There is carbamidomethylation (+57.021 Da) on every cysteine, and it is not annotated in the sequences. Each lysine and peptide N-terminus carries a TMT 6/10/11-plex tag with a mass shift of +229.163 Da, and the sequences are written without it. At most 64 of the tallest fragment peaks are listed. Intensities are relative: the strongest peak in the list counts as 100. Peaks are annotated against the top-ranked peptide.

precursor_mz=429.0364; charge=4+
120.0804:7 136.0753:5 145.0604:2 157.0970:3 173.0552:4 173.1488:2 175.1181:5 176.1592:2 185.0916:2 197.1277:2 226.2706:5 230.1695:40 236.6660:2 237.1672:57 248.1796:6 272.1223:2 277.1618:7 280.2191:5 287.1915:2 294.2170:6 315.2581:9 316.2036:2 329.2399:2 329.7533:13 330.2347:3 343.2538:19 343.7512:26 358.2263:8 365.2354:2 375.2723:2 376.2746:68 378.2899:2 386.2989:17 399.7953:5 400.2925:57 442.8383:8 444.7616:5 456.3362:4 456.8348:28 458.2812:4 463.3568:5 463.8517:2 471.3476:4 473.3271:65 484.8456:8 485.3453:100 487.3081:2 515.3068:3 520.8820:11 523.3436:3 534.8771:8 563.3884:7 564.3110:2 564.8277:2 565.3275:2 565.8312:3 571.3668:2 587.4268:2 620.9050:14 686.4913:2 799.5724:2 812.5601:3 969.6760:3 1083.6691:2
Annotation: {"376.2746": "y1 +K", "473.3271": "y2 +P", "237.1672": "y2 2+", "587.4268": "b1 +K", "294.2170": "b1 2+", "686.4913": "b2 +V", "343.7512": "b2 2+", "799.5724": "b3 +L", "400.2925": "b3 2+", "456.8348": "b4 2+ +L", "969.6760": "b5 +G", "485.3453": "b5 2+", "534.8771": "b6 2+ +V", "563.3884": "b7 2+ +G", "620.9050": "b8 2+ +D", "145.0604": "internal GD-CO", "157.0970": "internal GV", "173.0552": "internal GD", "272.1223": "internal VGD", "230.1695": "tag ion"}
Candidates, best first:
#1 KVLLGVGDPK, 99%
Modified residues: only the fixed ones
Theoretical neutral mass: 1712.1169 Da
Precursor mass error: -0.2 ppm
Share of listed intensity explained: 70%
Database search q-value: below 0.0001
Protein match: Nucleolar protein 56 (NOP56, O00567)
Residues: 90-99
Order taken from the database: none

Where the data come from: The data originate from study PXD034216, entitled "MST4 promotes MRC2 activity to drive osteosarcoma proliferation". Sample source (organism): Homo sapiens. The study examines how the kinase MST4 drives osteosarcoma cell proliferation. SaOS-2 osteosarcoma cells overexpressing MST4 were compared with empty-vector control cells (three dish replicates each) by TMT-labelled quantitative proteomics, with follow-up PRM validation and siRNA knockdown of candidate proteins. The sample: strain: SaOS-2; material: osteosarcoma cells; tmt mix: MST4 overexpression and empty vector control, three replicates each. The peptides result from digestion with trypsin. Instrument = Orbitrap Fusion; fragmentation = HCD.